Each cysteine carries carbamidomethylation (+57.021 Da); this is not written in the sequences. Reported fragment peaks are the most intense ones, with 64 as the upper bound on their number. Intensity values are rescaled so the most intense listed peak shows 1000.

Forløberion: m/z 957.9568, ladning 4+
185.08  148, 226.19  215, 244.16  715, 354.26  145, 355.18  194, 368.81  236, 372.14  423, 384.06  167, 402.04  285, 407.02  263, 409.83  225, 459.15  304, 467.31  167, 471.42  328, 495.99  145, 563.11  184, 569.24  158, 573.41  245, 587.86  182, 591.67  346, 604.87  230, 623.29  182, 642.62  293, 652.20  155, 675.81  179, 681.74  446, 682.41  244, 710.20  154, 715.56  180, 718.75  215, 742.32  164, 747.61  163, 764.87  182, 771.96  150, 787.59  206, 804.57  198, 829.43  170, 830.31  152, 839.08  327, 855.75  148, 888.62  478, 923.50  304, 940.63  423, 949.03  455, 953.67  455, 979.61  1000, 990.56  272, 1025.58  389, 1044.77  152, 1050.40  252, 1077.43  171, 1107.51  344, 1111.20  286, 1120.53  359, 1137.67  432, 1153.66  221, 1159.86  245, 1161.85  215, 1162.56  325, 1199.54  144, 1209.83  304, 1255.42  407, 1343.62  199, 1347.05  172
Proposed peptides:
1. SPQNSHSHSTPSSSVRPNSPS(ph)PTALAFGDHPIVQPK 25%
2. SPQNSHSHST(ph)PSSSVRPNSPSPTALAFGDHPIVQPK 15%
3. SPQNSHS(ph)HSTPSSSVRPNSPSPTALAFGDHPIVQPK 10%
4. SPQNS(ph)HSHSTPSSSVRPNSPSPTALAFGDHPIVQPK 10%
5. anything else 40%
Fragment assignments under the best match: [(185.08, "b2"), (226.19, "y2-H2O"), (244.16, "y2"), (354.26, "y3-H2O"), (355.18, "y3-NH3"), (372.14, "y3"), (409.83, "y7^2"), (467.31, "y8^2"), (471.42, "y4"), (495.99, "y9^2"), (604.87, "y11^2"), (623.29, "a6"), (681.74, "y6"), (718.75, "y20^3"), (747.61, "y14^2"), (839.08, "b16^2"), (953.67, "precursor-H2O^4"), (990.56, "y9"), (1077.43, "y20^2"), (1111.20, "b21-H2O^2"), (1137.67, "y10"), (1347.05, "b26^2")]

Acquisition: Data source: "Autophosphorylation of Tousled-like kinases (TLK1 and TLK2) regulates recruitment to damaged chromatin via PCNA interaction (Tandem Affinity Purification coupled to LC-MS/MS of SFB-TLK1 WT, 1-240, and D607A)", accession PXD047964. Biological source: Homo sapiens. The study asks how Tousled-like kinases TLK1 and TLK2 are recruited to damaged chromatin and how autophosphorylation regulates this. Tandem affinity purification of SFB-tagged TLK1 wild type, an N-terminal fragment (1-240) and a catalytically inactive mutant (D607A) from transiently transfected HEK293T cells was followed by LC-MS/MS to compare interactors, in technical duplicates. The sample: strain: HEK293T; material: cells; treatment: tandem affinity purification with SFB-TLK1 bait; extract: streptavidin and S-protein affinity purified complexes. Enzymatic digestion was performed using trypsin. MS used: Orbitrap Fusion Lumos. MS2 resolution: low (0.5 m/z tolerance).